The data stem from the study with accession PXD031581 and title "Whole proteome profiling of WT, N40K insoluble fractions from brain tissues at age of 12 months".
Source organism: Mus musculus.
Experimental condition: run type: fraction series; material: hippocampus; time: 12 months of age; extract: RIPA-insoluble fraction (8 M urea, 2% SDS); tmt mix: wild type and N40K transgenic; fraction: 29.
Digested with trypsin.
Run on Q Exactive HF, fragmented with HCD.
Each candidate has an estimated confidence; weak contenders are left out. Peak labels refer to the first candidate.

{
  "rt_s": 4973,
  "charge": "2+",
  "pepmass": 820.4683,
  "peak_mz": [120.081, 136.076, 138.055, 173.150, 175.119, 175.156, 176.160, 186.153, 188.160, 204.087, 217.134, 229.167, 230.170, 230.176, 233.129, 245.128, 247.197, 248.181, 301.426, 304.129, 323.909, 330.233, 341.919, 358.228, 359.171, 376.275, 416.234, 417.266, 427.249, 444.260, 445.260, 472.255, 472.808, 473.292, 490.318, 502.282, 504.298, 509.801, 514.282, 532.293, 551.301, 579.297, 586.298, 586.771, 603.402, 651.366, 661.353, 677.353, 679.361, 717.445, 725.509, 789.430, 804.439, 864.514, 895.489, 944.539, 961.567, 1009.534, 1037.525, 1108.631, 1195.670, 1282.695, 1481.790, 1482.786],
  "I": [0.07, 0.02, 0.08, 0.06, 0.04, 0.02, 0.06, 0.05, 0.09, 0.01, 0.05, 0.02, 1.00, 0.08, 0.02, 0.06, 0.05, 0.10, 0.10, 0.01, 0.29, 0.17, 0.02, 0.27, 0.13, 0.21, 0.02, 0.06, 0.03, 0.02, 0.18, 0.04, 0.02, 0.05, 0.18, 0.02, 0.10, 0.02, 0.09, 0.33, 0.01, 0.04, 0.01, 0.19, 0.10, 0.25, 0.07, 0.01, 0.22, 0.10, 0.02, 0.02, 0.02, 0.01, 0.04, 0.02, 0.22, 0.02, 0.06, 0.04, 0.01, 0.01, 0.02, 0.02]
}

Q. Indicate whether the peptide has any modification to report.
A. Yes, modified as follows: a TMT 6/10/11-plex tag on the N-terminus and a TMT 6/10/11-plex tag on K10.

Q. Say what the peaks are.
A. imm F at 120.081, FP-CO internal at 217.134, tag ion at 230.170, FP internal at 245.128, a1 at 330.233, b1 at 358.228, PFN internal at 359.171, y1 at 376.275, a2 at 417.266, b2-H2O at 427.249, b2 at 445.260, PFNL internal at 472.255, y2-NH3 at 473.292, y2 at 490.318, a3 at 504.298, b3-H2O at 514.282, b3 at 532.293, PFNLN internal at 586.298, y3 at 603.402, a4 at 651.366, b4-H2O at 661.353, b4 at 679.361, y4 at 717.445, y5 at 864.514, y6-NH3 at 944.539, y6 at 961.567, a7 at 1009.534, b7 at 1037.525, y7 at 1108.631, y8 at 1195.670, y9 at 1282.695

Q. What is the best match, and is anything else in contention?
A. [+229.1629]-QSSFPFNLNK[+229.1629]
Confidence: very high, 99%
Alternatives: -